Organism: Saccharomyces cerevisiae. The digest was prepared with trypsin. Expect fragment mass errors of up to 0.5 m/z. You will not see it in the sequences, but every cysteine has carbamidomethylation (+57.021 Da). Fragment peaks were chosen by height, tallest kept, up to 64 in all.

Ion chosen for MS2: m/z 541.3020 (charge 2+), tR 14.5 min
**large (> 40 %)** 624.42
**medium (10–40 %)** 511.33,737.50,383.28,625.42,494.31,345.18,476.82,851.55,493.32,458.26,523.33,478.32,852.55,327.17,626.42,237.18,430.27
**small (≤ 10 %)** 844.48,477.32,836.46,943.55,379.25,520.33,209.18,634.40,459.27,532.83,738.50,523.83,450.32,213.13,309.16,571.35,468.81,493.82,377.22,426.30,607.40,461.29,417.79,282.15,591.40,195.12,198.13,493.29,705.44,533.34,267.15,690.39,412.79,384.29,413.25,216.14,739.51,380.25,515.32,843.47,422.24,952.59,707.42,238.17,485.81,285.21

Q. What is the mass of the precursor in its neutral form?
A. The calculation (m/z − 1.00728) × 2 returns 1080.589 Da.

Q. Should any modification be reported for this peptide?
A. Affirmative: acetylation on the N-terminus.

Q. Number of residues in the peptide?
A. 9 amino acid residues.

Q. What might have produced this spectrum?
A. [Acetyl]-STNILQHVK 0.99

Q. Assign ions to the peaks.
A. 383.28 is y(3), 511.33 is y(4), 624.42 is y(5), 737.50 is y(6), 851.55 is y(7), 426.30 is y(7)(2+), 952.59 is y(8), 476.82 is y(8)(2+), 345.18 is b(3), 458.26 is b(4), 571.35 is b(5), 836.46 is b(7), 493.32 is y(4)-H2O, 494.31 is y(4)-NH3, 607.40 is y(5)-NH3, 213.13 is b(2)-H2O, 327.17 is b(3)-H2O, 430.27 is a(4), 384.29 is y(3) M+1, 625.42 is y(5) M+1, 738.50 is y(6) M+1, 852.55 is y(7) M+1

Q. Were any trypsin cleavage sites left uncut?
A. Count: 0.

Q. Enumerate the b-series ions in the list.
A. b3, b4, b5 and b7.

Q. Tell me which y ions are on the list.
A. y3, y4, y5, y6, y7 and y8.

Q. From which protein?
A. Probable ERAD-associated E3 ubiquitin-protein ligase ASI1 (ASI3, P53983), residues 2 to 10.